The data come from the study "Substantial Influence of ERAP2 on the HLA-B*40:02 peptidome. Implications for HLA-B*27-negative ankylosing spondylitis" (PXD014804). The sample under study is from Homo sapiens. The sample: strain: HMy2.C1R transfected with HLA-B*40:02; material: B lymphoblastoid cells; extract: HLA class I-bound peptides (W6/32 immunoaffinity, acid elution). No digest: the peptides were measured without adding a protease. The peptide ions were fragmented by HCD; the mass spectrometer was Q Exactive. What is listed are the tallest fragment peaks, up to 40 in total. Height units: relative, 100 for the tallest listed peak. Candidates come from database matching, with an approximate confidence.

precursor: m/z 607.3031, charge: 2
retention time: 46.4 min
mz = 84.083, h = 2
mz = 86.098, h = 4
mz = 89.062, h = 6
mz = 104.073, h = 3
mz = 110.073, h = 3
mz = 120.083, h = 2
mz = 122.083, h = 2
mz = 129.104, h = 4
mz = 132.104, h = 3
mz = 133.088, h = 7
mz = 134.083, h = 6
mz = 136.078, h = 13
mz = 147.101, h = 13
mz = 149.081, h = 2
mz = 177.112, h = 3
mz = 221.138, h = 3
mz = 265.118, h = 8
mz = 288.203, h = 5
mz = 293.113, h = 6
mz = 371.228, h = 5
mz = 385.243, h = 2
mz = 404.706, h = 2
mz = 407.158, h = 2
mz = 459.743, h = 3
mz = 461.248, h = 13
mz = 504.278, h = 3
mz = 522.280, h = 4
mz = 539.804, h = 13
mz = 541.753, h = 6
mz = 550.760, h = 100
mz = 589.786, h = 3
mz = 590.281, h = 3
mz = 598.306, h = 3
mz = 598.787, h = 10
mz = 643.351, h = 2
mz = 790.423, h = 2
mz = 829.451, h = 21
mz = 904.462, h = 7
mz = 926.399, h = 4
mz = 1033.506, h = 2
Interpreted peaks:
132.104  y1
288.203  y2
504.278  y4
461.248  y7²⁺
293.113  b2
407.158  b3
926.399  b7
541.753  b8²⁺
643.351  y5-NH3
790.423  y6-NH3
904.462  y7-NH3
1033.506  y8-NH3
265.118  a2
598.787  parent-NH3²⁺
86.098  immonium L/I
120.083  immonium F
136.078  immonium Y
Assignment: YENFRSERL
Probability: 99%
Modifications: none
Chemical formula: C53H80N16O17
Calculated mass: 1212.5887 Da
Precursor error: +2.4 ppm
Backbone bonds with an ion: 5 of 8
From protein: Septin-2 (SEPTIN2, Q15019)
Neutral mass: 1212.592 Da
Order not fixed by the main ion series: Y1-E2, F4-R5, S6-E7